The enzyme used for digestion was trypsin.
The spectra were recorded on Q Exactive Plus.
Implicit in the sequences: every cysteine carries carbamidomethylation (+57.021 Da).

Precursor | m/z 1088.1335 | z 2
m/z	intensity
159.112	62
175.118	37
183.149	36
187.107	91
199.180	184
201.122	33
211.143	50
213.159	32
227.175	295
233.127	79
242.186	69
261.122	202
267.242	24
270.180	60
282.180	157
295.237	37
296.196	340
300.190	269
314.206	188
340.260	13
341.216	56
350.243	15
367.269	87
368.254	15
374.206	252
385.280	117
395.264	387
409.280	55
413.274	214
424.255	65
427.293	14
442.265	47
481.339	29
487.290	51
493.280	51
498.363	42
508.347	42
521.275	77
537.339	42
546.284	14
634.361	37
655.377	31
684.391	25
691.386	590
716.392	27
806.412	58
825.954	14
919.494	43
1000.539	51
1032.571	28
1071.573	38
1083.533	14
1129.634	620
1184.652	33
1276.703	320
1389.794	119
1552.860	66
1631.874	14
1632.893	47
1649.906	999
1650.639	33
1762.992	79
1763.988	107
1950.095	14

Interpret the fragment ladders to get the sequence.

The precursor has m/z 1088.1335 and charge 2+, which gives a neutral mass of 2174.252 Da.

Reading the y ions from the C-terminus, with water plus a proton (19.018) as the start:
y1 175.118: +156.100 = R
y(n) 521.275: +346.157 = a stretch of undetermined residues
y(n) 634.361: +113.086 = L/I
y(n) 691.386: +57.025 = G
y(n) 806.412: +115.026 = D
y(n) 919.494: +113.082 = L/I
y(n) 1032.571: +113.077 = L/I
y(n) 1129.634: +97.063 = P
y(n) 1276.703: +147.069 = F
y(n) 1389.794: +113.091 = L/I
y(n) 1552.860: +163.066 = Y
y(n) 1649.906: +97.046 = P
y(n) 1762.992: +113.086 = L/I
How far from the last y ion to MH+? 412.27 = a stretch of undetermined residues

Series: b; read from: N-terminus; start: a proton (1.007):
b2 227.175: +226.168 = a gap consistent with L/I + L/I
b3 314.206: +87.031 = S
b4 413.274: +99.068 = V

That gives (226.168 Da)SVLPYLFPLLDGL(346.157 Da)R; these steps do not settle the rest. Any L could be I.

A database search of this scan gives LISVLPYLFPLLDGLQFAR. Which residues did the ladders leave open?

LI accounts for the 226.168 gap (calc. 226.168).
QFA accounts for the 346.157 gap (calc. 346.164).
Its calculated mass is 2174.250 Da, and the precursor gives 2174.252.

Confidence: confident
Explained peaks: 175.118 = y1, 521.275 = y4, 634.361 = y5, 691.386 = y6, 806.412 = y7, 919.494 = y8, 1032.571 = y9, 1129.634 = y10, 1276.703 = y11, 1389.794 = y12, 1552.860 = y13, 1649.906 = y14, 1762.992 = y15, 227.175 = b2, 314.206 = b3, 413.274 = b4, 1631.874 = y14-H2O, 1632.893 = y14-NH3, 296.196 = b3-H2O, 395.264 = b4-H2O, 508.347 = b5-H2O, 199.180 = a2, 385.280 = a4, 159.112 = internal-SV-CO, 183.149 = internal-LP-CO, 187.107 = internal-SV, 201.122 = internal-IS, 211.143 = internal-LP, 213.159 = internal-VL, 233.127 = internal-PY-CO, 261.122 = internal-PY, 282.180 = internal-ISV-H2O, 300.190 = internal-ISV, 374.206 = internal-LPY, 487.290 = internal-LPYL, 1763.988 = y15 isotope